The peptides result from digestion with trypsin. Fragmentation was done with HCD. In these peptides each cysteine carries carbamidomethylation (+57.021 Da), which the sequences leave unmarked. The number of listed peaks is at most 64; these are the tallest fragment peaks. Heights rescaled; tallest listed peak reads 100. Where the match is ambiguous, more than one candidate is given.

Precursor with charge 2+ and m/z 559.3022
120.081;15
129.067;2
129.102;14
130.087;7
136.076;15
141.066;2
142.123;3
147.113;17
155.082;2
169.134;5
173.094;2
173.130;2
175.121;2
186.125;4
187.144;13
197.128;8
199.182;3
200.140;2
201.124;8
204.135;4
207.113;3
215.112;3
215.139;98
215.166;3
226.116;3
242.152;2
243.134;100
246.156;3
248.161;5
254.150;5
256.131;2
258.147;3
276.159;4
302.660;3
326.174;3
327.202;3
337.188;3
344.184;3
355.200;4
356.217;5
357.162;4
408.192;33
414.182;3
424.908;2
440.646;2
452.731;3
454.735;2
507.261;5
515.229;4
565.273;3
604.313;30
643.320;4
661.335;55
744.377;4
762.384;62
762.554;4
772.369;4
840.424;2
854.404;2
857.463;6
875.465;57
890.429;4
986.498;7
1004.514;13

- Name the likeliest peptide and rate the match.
  LELTGPVCTK
Probability correct: 99%

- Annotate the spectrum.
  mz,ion
147.113,y1+
248.161,y2+
408.192,y3+
507.261,y4+
604.313,y5+
302.660,y5++
661.335,y6+
762.384,y7+
875.465,y8+
1004.514,y9+
243.134,b2+
356.217,b3+
129.102,y1-H2O+
130.087,y1-NH3+
643.320,y6-H2O+
744.377,y7-H2O+
857.463,y8-H2O+
986.498,y9-H2O+
215.139,a2+
155.082,int(GP)
169.134,int(PV-CO)
197.128,int(PV)
254.150,int(GPV)
256.131,int(TGP)
326.174,int(ELT-H2O)
344.184,int(ELT)
355.200,int(TGPV)
357.162,int(PVC)
414.182,int(GPVC)

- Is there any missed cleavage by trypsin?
  No missed cleavages.